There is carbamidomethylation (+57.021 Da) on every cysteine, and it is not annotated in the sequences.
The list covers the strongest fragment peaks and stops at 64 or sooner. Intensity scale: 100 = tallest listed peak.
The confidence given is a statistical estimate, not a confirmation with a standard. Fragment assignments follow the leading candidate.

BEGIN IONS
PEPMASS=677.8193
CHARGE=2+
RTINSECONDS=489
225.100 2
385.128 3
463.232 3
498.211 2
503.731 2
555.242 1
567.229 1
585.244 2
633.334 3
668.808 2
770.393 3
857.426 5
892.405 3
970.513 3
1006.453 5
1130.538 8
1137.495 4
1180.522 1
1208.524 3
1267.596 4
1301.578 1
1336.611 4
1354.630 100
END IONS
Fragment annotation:
- 463.232: y4+
- 633.334: y6+ +GI
- 770.393: y7+ +H
- 857.426: y8+ +S
- 970.513: y9+ +I
- 1130.538: y10+ +C
- 1267.596: y11+ +H
- 225.100: b2+ +SH
- 385.128: b3+ +C
- 498.211: b4+ +I
- 585.244: b5+ +S
- 892.405: b8+ +HGI
- 1006.453: b9+ +N
- 503.731: b9++
- 1137.495: b10+ +M
- 1208.524: b11+ +A
- 567.229: b5-H2O+
- 668.808: parent-H2O++
- 1354.630: parent+
Possible sequences:
1. SHCISHGINMAK [0.99]
PTMs: only the fixed ones
Formula: C55H91N19O17S2
Monoisotopic mass: 1353.6282 Da
Precursor error: -3.0 ppm
Intensity explained: 95%
Bonds covered: 10 of 11
Taxon: Akkermansia muciniphila
Stretches of unproven order: G7-I8

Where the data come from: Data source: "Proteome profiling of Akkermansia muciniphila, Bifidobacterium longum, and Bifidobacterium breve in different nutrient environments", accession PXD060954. organism=Akkermansia muciniphila ATCC BAA-835. The sample: strain: ATCC BAA-835; treatment: monoculture; medium: BHI base medium; material: cell pellet; time: 24 h. Proteins were digested with trypsin. Acquisition instrument: timsTOF Pro.